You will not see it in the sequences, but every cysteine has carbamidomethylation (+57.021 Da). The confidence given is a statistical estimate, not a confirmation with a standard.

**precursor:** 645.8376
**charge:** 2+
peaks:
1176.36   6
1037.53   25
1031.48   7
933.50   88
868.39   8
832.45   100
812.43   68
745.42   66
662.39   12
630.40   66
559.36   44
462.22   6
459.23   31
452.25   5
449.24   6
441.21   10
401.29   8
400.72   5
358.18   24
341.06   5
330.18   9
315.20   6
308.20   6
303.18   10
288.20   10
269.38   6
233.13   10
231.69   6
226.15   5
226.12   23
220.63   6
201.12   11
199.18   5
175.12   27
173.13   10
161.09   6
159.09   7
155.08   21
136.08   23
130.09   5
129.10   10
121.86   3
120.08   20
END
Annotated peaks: {"immonium F": 120.08, "int. VT-CO": 173.13, "y1": 175.12, "int. VT": 201.12, "y2": 288.20, "a3": 330.18, "b3": 358.18, "y3": 401.29, "b4-H2O": 441.21, "b4": 459.23, "y5": 559.36, "y6": 630.40, "y7": 745.42, "y8": 832.45, "y9": 933.50}
Top hit: [-17.0265]-QFVTSDAGTIIR [0.99]
Molecular formula: C57H91N15O19
Cleavages seen: 8 of 11
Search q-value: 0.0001

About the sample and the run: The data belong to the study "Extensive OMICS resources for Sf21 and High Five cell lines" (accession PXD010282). The study's record names Spodoptera frugiperda and Trichoplusia ni. Protein cleavage by trypsin. Note that fragments of known charge are reported as if singly charged.